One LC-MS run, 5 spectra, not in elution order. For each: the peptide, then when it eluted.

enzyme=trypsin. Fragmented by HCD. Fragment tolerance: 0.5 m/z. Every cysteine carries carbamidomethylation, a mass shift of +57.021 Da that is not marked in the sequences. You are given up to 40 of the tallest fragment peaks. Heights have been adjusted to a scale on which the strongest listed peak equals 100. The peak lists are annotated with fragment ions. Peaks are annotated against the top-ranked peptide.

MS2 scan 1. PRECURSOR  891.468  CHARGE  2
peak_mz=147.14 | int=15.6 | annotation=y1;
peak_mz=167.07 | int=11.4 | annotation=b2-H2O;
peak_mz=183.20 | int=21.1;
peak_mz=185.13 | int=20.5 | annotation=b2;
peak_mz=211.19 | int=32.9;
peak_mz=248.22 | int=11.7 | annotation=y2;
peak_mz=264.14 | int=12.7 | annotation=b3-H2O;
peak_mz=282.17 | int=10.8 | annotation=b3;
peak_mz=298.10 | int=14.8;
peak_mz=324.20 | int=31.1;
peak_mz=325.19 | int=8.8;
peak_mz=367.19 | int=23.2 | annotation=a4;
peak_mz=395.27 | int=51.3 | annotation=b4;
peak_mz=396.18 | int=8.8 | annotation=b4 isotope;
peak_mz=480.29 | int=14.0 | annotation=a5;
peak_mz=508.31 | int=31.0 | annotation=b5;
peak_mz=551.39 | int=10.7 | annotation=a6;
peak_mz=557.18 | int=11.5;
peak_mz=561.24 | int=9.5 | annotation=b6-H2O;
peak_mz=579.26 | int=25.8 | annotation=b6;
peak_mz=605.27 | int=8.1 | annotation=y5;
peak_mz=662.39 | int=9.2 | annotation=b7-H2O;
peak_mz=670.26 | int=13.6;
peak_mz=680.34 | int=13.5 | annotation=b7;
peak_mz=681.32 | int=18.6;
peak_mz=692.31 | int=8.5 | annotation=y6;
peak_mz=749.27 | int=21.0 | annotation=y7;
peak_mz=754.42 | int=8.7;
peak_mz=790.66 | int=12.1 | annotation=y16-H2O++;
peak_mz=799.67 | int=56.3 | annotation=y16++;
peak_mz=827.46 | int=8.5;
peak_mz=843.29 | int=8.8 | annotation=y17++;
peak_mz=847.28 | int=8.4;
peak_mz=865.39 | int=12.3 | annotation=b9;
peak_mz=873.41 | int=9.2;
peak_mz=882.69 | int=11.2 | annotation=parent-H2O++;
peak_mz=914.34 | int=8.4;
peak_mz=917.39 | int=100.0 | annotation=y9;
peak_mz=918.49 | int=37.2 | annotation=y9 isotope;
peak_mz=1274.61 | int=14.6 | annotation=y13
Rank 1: PSPLLATGQPAGSEDLTK (99%)
tR = 97.3 min

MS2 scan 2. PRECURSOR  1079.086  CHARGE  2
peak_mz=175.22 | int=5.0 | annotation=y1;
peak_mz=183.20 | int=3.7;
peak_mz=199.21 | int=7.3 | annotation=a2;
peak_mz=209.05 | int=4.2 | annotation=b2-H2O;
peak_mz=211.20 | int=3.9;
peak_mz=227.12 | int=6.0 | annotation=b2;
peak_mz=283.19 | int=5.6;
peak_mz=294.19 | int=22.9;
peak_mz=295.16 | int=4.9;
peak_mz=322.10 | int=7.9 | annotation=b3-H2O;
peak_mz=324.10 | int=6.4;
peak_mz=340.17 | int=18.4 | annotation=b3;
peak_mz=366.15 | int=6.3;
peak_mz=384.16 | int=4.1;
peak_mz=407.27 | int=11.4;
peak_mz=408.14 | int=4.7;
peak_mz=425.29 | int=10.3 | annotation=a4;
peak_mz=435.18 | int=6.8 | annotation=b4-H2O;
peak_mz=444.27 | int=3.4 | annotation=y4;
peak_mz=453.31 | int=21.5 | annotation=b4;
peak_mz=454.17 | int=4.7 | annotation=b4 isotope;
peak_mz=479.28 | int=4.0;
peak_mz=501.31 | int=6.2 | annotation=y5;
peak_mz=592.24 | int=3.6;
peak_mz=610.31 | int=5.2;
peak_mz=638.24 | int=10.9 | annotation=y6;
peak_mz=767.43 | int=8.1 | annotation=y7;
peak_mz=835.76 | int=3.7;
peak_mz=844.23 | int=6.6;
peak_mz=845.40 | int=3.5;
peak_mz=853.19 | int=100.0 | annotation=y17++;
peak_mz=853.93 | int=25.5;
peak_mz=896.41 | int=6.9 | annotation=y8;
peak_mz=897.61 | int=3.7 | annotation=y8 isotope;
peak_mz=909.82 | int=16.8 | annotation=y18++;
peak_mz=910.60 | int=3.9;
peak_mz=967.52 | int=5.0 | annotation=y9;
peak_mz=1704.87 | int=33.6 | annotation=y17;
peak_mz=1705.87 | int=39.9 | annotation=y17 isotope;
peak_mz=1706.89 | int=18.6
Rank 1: EPLLPGGATLLQAEEHGGLVR (99%)
tR = 157.7 min

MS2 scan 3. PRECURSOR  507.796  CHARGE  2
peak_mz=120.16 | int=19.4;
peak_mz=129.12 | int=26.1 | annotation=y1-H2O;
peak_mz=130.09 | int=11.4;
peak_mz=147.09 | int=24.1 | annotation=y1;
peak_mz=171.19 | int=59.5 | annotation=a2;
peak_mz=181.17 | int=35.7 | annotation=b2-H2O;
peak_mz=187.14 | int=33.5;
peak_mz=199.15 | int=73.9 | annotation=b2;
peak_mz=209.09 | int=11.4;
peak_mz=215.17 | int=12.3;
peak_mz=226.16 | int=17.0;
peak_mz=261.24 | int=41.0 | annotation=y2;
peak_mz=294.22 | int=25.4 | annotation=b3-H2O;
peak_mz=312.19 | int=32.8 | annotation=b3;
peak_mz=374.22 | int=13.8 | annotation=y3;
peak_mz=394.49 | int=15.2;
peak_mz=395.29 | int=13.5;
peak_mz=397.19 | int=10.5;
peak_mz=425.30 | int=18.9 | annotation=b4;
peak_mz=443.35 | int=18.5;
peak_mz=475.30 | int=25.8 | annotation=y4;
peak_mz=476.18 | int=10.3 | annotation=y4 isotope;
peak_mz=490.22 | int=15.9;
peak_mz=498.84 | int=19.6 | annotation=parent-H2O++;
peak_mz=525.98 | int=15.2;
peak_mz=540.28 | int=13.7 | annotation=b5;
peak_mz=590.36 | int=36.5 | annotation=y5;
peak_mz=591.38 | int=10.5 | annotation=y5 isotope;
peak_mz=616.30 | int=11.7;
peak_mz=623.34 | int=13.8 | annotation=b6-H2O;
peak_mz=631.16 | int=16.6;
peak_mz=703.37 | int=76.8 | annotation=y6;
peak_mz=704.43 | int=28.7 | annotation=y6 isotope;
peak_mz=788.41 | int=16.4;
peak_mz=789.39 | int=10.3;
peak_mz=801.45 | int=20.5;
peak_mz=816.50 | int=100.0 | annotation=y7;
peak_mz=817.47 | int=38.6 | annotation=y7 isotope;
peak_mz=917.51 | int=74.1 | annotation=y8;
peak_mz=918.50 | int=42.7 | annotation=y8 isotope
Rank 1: PTILDTINK (99%)
tR = 91.1 min

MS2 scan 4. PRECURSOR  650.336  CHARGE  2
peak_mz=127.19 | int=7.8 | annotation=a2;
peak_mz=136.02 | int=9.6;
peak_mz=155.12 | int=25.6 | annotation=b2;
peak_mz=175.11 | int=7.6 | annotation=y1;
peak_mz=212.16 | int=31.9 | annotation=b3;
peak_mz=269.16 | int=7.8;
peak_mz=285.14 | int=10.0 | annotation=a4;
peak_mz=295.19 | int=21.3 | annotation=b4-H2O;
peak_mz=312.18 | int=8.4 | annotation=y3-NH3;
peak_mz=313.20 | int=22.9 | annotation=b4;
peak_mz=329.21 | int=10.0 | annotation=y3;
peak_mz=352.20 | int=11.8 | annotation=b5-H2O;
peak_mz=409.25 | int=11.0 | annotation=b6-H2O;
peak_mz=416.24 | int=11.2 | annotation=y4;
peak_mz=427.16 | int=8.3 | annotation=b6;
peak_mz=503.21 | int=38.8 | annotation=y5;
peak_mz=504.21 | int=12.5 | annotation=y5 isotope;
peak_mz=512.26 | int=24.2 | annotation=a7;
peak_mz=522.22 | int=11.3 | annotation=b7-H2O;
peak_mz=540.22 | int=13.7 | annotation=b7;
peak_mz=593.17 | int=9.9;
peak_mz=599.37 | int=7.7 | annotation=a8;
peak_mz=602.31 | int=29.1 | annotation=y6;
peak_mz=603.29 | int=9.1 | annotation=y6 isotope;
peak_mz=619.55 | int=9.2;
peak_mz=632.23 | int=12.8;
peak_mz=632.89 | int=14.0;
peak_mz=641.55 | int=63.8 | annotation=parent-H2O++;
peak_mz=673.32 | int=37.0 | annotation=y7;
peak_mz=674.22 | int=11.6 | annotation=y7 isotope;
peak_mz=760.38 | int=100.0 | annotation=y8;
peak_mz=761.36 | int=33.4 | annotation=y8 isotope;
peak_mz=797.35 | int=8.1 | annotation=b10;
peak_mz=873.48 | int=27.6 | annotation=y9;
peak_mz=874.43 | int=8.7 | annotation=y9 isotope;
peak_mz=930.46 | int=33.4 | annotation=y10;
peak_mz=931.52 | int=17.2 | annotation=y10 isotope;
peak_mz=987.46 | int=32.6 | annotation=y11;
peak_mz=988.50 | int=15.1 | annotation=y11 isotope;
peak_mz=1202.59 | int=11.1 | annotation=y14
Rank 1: PGGTGGLSAVSSGPR (99%)
tR = 145.0 min

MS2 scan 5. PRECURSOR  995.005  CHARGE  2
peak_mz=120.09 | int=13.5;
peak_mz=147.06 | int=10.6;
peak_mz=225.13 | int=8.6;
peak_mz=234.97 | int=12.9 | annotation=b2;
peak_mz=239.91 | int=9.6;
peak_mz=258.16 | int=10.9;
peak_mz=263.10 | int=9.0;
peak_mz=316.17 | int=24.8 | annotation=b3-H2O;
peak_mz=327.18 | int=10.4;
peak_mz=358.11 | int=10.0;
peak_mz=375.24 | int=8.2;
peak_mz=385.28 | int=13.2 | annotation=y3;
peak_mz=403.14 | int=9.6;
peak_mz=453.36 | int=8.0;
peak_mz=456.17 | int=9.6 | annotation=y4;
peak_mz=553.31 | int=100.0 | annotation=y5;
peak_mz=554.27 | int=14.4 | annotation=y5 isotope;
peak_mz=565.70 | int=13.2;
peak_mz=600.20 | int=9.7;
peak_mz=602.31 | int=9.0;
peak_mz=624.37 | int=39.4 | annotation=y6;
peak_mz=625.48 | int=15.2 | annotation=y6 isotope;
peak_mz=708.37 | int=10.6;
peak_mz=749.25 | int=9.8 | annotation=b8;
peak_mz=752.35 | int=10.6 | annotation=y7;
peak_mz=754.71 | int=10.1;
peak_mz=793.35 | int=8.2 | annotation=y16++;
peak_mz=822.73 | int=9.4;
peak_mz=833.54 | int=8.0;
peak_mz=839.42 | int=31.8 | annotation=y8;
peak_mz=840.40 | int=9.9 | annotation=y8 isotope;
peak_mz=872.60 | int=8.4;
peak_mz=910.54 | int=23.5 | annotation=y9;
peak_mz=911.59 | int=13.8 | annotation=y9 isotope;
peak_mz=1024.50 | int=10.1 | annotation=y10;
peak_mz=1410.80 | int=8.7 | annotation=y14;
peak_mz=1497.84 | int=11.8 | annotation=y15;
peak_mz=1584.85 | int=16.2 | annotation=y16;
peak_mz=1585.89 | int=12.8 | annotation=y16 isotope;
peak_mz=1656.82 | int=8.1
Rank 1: FSVASSGLSENASQAPARPL (99%)
tR = 103.2 min